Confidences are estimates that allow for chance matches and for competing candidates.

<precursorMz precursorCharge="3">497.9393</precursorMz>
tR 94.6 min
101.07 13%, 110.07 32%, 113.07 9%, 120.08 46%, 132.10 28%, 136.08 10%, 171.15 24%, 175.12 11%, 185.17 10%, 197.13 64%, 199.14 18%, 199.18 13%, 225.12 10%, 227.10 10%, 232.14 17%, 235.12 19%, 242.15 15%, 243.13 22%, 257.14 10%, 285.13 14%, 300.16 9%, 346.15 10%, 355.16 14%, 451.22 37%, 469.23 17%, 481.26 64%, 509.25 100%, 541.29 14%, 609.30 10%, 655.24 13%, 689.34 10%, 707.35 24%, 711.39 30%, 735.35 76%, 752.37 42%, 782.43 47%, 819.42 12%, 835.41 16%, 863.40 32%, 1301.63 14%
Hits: {"LLADLFHFQM[+15.9949]LK": "uncertain"}
Interpreted peaks:
101.07 13% imm Q, 110.07 32% imm H, 113.07 9% ?, 120.08 46% imm F, 132.10 28% ?, 136.08 10% ?, 171.15 24% ?, 175.12 11% ?, 185.17 10% ?, 197.13 64% ?, 199.14 18% ?, 199.18 13% a2, 225.12 10% ?, 227.10 10% ?, 232.14 17% ?, 235.12 19% ?, 242.15 15% ?, 243.13 22% ?, 257.14 10% ?, 285.13 14% ?, 300.16 9% ?, 346.15 10% ?, 355.16 14% ?, 451.22 37% ?, 469.23 17% ?, 481.26 64% ?, 509.25 100% ?, 541.29 14% ?, 609.30 10% ?, 655.24 13% ?, 689.34 10% ?, 707.35 24% ?, 711.39 30% ?, 735.35 76% ?, 752.37 42% ?, 782.43 47% ?, 819.42 12% y6, 835.41 16% ?, 863.40 32% ?, 1301.63 14% ?

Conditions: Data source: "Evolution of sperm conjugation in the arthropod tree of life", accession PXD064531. Sample conditions: organism: Cuerna striata; material: spermatostyles (pooled from several males); extract: SDS-PAGE gel slice, in-gel tryptic digest; fraction: gel slice 3. The digest was prepared with trypsin. The data come from Orbitrap Fusion Lumos.